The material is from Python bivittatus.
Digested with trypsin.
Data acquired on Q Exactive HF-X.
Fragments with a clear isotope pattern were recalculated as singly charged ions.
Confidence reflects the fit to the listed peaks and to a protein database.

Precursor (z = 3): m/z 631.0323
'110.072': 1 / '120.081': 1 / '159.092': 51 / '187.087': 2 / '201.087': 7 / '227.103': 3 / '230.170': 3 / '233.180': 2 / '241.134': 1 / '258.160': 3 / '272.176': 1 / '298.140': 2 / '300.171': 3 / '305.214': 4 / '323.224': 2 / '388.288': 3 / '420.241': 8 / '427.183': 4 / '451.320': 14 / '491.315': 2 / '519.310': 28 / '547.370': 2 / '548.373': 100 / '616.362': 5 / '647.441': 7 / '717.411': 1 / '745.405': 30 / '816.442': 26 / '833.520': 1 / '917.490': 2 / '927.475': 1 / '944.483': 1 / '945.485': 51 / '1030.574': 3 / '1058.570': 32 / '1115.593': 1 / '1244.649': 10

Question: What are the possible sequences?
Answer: [TMTpro]-DVPEAELWVPK[TMTpro]
Posterior probability: 99%
Other contenders: n/a

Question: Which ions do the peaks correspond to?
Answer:
| m/z | ion |
|---|---|
| 548.373 | y2 |
| 945.485 | b6 |
| 159.092 | imm W |
| 1058.570 | b7 |
| 745.405 | b4 |
| 519.310 | b2 |
| 816.442 | b5 |
| 451.320 | y1 |
| 1244.649 | b8 |
| 420.241 | b1 |
| 201.087 | internal EA |
| 647.441 | y3 |
| 616.362 | b3 |
| 427.183 | internal PEAE |
| 305.214 | intact tag |
| 227.103 | internal PE |
| 1030.574 | a7 |
| 300.171 | internal LW |
| 917.490 | a6 |
| 491.315 | a2 |
| 298.140 | internal PEA |
| 833.520 | y4 |
| 717.411 | a4 |
| 272.176 | internal LW-CO |
| 927.475 | b6-H2O |

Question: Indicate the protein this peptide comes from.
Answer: Carboxylic ester hydrolase (LOC103053034, A0A9F2RCQ7), residues 97 to 107.